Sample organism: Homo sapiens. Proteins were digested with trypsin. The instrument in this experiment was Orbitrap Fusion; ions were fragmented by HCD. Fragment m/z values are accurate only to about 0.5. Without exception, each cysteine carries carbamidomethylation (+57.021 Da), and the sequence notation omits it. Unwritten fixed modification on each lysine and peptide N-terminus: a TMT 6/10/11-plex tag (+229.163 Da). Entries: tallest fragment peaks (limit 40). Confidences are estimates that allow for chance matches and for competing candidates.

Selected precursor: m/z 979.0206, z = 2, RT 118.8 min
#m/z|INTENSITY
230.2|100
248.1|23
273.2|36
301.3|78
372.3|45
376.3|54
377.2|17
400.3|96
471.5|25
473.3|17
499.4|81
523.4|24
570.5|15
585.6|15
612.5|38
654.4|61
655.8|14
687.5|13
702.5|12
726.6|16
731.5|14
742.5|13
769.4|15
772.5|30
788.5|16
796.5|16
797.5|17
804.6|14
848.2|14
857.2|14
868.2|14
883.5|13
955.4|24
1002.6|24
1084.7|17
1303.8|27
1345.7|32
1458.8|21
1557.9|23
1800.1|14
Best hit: AVVICTEWDMFK (confidence 99%)
Formula: C84[13C]8H143N17[15N]2O23S2 | Precursor error: +0.6 ppm | Source protein: UDP-glucose 6-dehydrogenase (UGDH, O60701) | Position in protein: 410-421 | Peptide ends: one end was not made by the enzyme
Annotated peaks: 376.3 y(1); 523.4 y(2); 654.4 y(3); 769.4 y(4); 955.4 y(5); 1084.7 y(6); 1345.7 y(8); 1458.8 y(9); 1557.9 y(10); 301.3 b(1); 400.3 b(2); 499.4 b(3); 612.5 b(4); 772.5 b(5); 1002.6 b(7); 1303.8 b(9); 273.2 a(1); 372.3 a(2); 471.5 a(3); 377.2 y(1) iso1